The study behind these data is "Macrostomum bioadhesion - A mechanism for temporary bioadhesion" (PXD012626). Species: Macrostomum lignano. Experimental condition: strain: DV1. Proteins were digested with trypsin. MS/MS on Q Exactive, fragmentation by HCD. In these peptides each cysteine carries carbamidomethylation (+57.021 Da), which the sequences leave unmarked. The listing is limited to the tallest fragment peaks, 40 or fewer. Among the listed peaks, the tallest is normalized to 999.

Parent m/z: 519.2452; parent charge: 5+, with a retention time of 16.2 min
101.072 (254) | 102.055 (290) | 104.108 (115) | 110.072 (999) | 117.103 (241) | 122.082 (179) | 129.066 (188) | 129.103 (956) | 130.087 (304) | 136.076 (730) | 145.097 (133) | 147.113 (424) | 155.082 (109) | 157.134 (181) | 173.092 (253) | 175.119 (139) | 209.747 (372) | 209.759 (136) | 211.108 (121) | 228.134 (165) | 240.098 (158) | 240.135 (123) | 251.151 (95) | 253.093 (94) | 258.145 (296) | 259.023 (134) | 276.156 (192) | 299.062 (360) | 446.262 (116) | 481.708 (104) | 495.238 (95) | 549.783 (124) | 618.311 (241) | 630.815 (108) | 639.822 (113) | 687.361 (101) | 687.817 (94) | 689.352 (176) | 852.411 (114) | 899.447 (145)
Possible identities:
1) VQQQQHSSTAENHQHYAGDAVEK [0.90]
Molecular formula: C107H162N36O40
Explained intensity: 66%
Neutral mass: 2591.190 Da
Order taken from the database: V1-Q2, Q3-Q14, G18-D19, A20-V21
Interpreted peaks: 147.113 = y1 | 276.156 = y2 | 446.262 = y4 | 618.311 = y6 | 689.352 = y7 | 852.411 = y8 | 495.238 = y9^2+ | 228.134 = b2 | 129.103 = y1-18 | 130.087 = y1-17 | 258.145 = y2-18 | 211.108 = b2-17 | 129.066 = int. AG | 145.097 = int. TA-28 | 155.082 = int. TA-18 | 173.092 = int. TA | 101.072 = imm Q | 102.055 = imm E | 110.072 = imm H | 136.076 = imm Y